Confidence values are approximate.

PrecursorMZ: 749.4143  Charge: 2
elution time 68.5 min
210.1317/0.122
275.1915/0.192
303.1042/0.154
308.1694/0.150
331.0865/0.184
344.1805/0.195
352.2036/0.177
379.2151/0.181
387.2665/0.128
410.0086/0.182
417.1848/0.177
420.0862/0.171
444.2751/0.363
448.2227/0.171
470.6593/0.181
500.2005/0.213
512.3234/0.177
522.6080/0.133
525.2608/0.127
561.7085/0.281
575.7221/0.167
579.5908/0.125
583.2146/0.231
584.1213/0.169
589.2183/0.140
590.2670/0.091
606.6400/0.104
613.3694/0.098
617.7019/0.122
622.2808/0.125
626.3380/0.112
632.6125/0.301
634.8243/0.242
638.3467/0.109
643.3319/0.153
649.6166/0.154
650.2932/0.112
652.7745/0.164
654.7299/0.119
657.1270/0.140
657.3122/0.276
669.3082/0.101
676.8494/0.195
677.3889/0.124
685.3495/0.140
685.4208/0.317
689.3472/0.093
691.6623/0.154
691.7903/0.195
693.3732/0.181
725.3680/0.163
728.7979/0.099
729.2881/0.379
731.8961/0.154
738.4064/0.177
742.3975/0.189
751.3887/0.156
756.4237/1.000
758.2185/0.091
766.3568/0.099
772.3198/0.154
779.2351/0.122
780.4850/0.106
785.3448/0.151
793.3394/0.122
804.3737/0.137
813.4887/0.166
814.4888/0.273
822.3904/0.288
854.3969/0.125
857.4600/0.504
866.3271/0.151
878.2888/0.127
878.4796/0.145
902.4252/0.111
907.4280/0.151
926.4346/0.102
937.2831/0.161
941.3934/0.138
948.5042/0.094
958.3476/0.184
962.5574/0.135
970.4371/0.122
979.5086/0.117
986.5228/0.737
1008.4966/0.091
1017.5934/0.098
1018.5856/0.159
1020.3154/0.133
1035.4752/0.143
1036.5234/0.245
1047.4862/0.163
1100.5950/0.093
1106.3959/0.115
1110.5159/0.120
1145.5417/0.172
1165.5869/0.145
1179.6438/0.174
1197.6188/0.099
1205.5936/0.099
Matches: {"LVWIETPTNPSLK": 0.90}
Mods: none; Chemical formula: C70H112N16O20; Theoretical neutral mass: 1496.8239 Da; Mass error: -6.6 ppm; Intensity explained: 22%; Backbone bonds with an ion: 5 of 12; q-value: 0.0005; Observed mass: 1496.814 Da
Assigned peaks: 444.28 (y4); 512.32 (b4); 634.82 (y11-NH3++); 643.33 (y11++); 738.41 (y7-H2O); 742.40 (b6); 756.42 (y7); 857.46 (y8); 986.52 (y9); 1036.52 (b9-H2O)

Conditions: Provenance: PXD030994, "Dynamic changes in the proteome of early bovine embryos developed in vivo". Species of origin: Bos taurus. Experimental condition: strain: Holstein (donor dams); material: pooled embryos; setting: developed in vivo; time: 8-12 cell stage. Protein cleavage by trypsin. Acquisition was done on timsTOF Pro.